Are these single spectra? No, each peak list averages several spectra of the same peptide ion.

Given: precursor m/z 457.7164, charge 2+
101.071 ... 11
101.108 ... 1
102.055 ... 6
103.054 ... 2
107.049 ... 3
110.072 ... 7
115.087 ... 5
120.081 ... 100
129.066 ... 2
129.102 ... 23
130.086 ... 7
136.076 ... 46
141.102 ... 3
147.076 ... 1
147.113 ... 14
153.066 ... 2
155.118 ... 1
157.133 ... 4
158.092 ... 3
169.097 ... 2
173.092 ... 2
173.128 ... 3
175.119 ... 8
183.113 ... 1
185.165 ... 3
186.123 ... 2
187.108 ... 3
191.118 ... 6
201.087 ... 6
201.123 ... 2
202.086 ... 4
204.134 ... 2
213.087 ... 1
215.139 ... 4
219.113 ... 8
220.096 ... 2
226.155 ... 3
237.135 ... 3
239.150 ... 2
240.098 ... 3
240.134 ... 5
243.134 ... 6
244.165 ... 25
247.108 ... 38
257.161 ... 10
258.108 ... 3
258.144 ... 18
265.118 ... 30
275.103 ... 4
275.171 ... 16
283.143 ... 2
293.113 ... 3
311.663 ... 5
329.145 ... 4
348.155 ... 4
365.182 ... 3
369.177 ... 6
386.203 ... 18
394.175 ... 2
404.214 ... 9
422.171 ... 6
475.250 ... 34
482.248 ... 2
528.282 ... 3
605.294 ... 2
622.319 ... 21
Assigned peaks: 101.071 immonium Q | 101.108 immonium K | 102.055 a1+ | 120.081 immonium F | 129.102 y1-H2O+ | 130.086 y1-NH3+ | 136.076 immonium Y | 147.113 y1+ | 173.092 AE-CO internal | 191.118 FA-CO internal | 201.087 AE internal | 219.113 FA internal | 240.098 EQ-H2O internal | 257.161 y2-H2O+ | 258.108 EQ internal | 258.144 y2-NH3+ | 265.118 a2+ | 275.103 b2-H2O+ | 275.171 y2+ | 293.113 b2+ | 311.663 y5++ | 329.145 AEQ internal | 348.155 FAE internal | 386.203 y3-H2O+ | 404.214 y3+ | 422.171 b3-H2O+ | 475.250 y4+ | 605.294 y5-NH3+ | 622.319 y5+
Best match: EYFAEQK
Match probability: 99%
Modified residues: none
Chemical formula: C42H59N9O14
Monoisotopic mass: 913.4181 Da
Bond coverage: 5 of 6
Taxon: Escherichia coli
Residues the ladder does not order: E1-Y2

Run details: Organism of origin: Escherichia coli. Fragmentation was done with HCD.